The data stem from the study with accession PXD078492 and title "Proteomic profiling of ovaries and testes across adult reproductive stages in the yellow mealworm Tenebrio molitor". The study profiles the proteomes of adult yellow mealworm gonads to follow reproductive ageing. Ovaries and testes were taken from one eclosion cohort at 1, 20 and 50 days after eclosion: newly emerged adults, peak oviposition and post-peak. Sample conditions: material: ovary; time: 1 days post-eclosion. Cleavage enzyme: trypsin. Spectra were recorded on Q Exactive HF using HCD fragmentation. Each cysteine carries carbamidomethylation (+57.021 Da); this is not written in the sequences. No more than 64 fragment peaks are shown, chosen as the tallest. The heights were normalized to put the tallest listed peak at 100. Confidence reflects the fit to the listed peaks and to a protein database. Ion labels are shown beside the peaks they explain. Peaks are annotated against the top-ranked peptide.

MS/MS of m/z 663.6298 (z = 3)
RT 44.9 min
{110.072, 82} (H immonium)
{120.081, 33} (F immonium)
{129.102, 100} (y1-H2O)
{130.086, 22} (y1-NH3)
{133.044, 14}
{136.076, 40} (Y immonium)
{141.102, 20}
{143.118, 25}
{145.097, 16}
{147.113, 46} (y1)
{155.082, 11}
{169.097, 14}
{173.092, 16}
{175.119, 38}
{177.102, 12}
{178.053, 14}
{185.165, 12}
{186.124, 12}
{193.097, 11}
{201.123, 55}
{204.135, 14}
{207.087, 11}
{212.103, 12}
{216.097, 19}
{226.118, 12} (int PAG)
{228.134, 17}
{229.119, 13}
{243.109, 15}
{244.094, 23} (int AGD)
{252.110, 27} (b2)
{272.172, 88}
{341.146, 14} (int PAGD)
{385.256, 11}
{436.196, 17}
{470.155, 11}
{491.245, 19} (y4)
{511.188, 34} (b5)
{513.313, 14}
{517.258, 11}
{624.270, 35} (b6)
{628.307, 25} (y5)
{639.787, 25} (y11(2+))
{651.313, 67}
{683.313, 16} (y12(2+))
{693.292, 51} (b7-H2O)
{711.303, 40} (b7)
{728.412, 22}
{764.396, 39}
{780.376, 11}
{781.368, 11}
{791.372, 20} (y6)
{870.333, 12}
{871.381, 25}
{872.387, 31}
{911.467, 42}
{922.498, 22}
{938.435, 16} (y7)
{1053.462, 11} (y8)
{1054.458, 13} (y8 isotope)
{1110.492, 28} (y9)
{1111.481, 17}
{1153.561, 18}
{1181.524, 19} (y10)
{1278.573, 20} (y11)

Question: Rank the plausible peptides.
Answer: HNGSDLSPAGDFYHNTEK, near certain

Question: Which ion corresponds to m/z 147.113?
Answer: m/z 147.113 is assigned as y1, that is, the last residue (K), charge 1+.